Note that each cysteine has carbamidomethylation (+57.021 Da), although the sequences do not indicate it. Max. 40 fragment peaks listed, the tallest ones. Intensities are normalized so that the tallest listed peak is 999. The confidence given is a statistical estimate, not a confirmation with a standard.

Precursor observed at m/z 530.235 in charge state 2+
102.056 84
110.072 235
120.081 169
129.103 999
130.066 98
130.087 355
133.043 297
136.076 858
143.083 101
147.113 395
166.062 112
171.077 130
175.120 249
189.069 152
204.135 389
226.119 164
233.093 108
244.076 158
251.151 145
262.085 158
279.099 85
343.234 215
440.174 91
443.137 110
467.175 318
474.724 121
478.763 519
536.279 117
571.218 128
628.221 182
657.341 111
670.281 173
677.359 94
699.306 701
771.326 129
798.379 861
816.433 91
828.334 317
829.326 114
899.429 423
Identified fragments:
- y1 +K, 147.113
- y2 +G, 204.135
- y6, 699.306
- y7 +V, 798.379
- y8 +T, 899.429
- b2 +CT, 262.085
- y1-H2O, 129.103
- y1-NH3, 130.087
- b2-H2O, 244.076
- a1, 133.043
Match: CTVMNVEGK with a sodium ion in place of a proton (+21.982 Da) (unlocalised) [90%]
Precursor neutral mass: 1058.455 Da

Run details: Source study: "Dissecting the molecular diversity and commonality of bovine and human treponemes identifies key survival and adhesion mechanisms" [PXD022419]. Sample conditions: material: cell pellet. Enzyme used for proteolysis: trypsin. MS used: Q Exactive.